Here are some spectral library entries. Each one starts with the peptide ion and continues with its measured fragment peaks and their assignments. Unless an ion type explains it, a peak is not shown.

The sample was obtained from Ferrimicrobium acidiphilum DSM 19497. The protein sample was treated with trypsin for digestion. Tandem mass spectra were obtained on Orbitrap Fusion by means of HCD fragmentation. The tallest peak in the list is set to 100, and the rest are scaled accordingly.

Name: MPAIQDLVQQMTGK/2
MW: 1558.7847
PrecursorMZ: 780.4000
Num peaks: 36
141.1022 15 int PA-CO
147.1126 10 y1
169.0970 29 int PA
201.1055 12 a2
204.1345 15 y2
229.1004 16 b2
244.0930 9 int QD
282.1821 19 int PAI
300.1377 77 b3
305.1823 23 y3
385.2271 31 a4
410.2401 13 int PAIQ
413.2223 18 b4
436.2221 19 y4
444.2411 22 y8-NH3++
452.7543 13 y8++
525.2681 14 int PAIQD
541.2858 13 b5
564.2808 18 y5
656.3130 13 b6
692.3412 39 y6
706.3728 11 y13-NH3++
714.8799 68 y13++
769.3936 11 b7
771.8907 9 p-NH3++
791.4089 37 y7
868.4586 12 b8
887.4721 16 y8-NH3
904.4923 36 y8
1019.5186 67 y9
1129.5690 9 y10-H2O
1130.5519 43 y10-NH3
1147.5752 100 y10
1260.6566 55 y11
1331.6952 41 y12
1428.7444 18 y13
P(correct): 0.99